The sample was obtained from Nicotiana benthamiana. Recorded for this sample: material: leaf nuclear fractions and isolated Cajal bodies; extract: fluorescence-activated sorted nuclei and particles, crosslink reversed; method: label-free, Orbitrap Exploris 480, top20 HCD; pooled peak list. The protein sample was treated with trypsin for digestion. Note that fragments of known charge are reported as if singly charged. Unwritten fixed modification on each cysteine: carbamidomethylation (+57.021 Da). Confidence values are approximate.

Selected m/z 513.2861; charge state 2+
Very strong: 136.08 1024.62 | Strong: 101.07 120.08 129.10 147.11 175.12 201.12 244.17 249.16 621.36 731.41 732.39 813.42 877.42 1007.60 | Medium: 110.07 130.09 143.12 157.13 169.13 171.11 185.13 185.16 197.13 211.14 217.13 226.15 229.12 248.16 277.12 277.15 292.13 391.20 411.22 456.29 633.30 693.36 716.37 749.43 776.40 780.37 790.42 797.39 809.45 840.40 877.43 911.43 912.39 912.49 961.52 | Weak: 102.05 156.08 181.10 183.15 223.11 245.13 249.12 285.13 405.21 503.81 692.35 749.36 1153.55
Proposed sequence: LYQPLYTK - high, 99%
Chemical formula: C50H76N10O13
Bonds covered: 6 of 7
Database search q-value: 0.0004
Order not shown by the fragments: P4-L5
Interpreted peaks:
imm(Q): 101.07
y(1)-H2O+: 129.10
y(1)-NH3+: 130.09
imm(Y): 136.08
y(1)+: 147.11
y(2)+: 248.16
a(2)+: 249.16
b(2)+: 277.15
b(3)+: 405.21
y(3)+: 411.22
y(5)+: 621.36
y(6)-H2O+: 731.41
y(6)-NH3+: 732.39
y(7)+: 912.49